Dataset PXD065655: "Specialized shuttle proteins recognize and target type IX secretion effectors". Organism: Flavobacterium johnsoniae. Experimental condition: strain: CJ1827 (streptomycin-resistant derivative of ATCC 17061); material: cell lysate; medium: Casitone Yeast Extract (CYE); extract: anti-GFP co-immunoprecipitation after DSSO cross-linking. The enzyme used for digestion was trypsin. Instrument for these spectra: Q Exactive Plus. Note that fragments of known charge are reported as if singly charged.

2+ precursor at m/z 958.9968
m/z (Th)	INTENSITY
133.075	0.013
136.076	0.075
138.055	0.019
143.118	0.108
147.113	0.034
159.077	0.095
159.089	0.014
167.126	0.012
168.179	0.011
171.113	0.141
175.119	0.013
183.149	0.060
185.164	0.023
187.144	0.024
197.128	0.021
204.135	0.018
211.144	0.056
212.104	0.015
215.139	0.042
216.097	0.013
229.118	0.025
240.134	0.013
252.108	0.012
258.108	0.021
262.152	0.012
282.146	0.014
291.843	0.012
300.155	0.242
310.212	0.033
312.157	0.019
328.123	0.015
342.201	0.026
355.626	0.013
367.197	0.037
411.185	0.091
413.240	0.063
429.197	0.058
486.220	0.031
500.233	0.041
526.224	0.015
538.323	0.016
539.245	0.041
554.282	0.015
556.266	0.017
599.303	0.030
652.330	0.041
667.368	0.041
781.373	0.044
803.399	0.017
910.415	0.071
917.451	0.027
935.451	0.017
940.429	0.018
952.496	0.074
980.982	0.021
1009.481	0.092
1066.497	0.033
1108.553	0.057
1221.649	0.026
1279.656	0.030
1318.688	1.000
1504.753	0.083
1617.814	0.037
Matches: {"AVELE[+57.0215]PLVVEELGDYGK": "90%"}
Formula: C86H137N19O30 | Theoretical neutral mass: 1915.9779 Da | Mass error: +0.6 ppm | Matched intensity: 75% | Backbone bonds with an ion: 13 of 16 | From protein: Tetratricopeptide repeat-containing protein (SAMN05444388_1117, A0A1M5T6F1) | Organism: Flavobacterium johnsoniae | Measured neutral mass: 1915.979 Da | Order not fixed by the main ion series: A1-V2, P6-L7, G13-D14
Fragment matches: immonium Y at 136.08, a2 at 143.12, y1 at 147.11, b2 at 171.11, int PL-28 at 183.15, y2 at 204.14, int PL at 211.14, int VE at 229.12, b3-18 at 282.15, b3 at 300.16, int PLV at 310.21, int VEL at 342.20, y3 at 367.20, int ELE[+57.0215]-18 at 411.19, b4 at 413.24, int ELE[+57.0215] at 429.20, int PLVVE at 538.32, y5 at 539.25, b5 at 599.30, y6 at 652.33, int PLVVEE at 667.37, y7 at 781.37, y8 at 910.42, y9 at 1009.48, y10 at 1108.55, y12 at 1318.69, y13 at 1504.75